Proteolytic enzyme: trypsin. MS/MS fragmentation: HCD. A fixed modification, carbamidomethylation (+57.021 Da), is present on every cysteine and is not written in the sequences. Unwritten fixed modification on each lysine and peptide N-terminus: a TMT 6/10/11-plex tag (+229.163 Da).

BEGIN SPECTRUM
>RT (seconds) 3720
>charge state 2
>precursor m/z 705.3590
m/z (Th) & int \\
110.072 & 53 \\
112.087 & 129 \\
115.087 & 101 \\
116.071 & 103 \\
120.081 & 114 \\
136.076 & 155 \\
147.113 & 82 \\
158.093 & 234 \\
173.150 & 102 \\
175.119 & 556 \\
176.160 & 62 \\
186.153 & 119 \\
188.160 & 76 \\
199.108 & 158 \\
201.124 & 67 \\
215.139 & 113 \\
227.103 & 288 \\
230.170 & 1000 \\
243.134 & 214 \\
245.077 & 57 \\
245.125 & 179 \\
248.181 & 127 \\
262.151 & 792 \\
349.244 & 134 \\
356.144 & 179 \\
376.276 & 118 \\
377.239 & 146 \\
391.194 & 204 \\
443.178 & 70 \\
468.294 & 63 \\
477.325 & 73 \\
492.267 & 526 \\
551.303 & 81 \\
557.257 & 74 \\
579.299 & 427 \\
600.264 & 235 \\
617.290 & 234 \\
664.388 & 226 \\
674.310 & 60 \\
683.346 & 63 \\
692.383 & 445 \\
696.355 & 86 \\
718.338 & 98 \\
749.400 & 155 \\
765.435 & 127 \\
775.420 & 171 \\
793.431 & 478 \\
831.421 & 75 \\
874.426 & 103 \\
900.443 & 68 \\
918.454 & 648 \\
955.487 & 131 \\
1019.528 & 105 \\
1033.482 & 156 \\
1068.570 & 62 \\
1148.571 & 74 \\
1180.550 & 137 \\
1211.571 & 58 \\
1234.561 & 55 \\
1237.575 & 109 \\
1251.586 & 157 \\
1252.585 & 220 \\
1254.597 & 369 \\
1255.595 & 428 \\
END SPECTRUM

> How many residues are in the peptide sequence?
A total of 10 residues.

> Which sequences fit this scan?
FDSLTPEESR (99%)

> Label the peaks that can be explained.
112.087 is Imm-R-NH3, 120.081 is Imm-F, 158.093 is y1-NH3, 175.119 is y1, 199.108 is int(TP), 201.124 is int(SL), 215.139 is int(LT), 227.103 is int(PE), 230.170 is tag ion, 245.125 is y2-NH3, 262.151 is y2, 349.244 is a1, 356.144 is int(PEE), 377.239 is b1, 391.194 is y3, 443.178 is int(PEES), 492.267 is b2, 551.303 is a3, 579.299 is b3, 600.264 is y5-NH3, 617.290 is y5, 664.388 is a4, 692.383 is b4, 696.355 is precursor-H2O^2+, 718.338 is y6, 765.435 is a5, 775.420 is b5-H2O, 793.431 is b5, 831.421 is y7, 900.443 is y8-H2O, 918.454 is y8, 1019.528 is b7, 1033.482 is y9, 1148.571 is b8